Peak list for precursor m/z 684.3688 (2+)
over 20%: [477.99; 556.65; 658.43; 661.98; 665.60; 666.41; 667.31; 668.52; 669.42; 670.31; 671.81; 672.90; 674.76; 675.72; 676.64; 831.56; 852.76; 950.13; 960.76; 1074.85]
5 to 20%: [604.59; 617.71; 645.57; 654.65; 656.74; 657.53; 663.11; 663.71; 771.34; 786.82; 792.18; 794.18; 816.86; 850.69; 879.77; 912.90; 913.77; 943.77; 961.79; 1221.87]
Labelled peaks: 831.56 b(7) | 960.76 b(8) +E | 1074.85 b(9) +N | 1221.87 b(10) +F | 943.77 b(8)-NH3 | 675.72 parent-H2O++ | 961.79 b(8) 13C
Likeliest peptide: RATLEFLENFK
P(correct): 85%
Modifications: none
Elemental formula: C63H98N16O18
Precursor mass error: -1.1 ppm
Backbone bonds with an ion: 4 of 10
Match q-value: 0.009
Observed mass: 1366.723 Da
Order not shown by the fragments: R1-L7

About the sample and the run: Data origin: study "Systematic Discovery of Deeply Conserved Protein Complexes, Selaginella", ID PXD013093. Species of origin: Selaginella moellendorffii. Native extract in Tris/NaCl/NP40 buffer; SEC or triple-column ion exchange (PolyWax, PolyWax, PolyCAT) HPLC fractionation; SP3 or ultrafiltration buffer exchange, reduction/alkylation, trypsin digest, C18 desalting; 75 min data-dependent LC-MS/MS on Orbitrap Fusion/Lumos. Recorded for this sample: run type: fraction series; material: green tissue; extract: native protein extract, size exclusion chromatography; fraction: SEC fraction 12. The protease used was trypsin. Run on Orbitrap Fusion Lumos. Fragment tolerance: 0.5 m/z.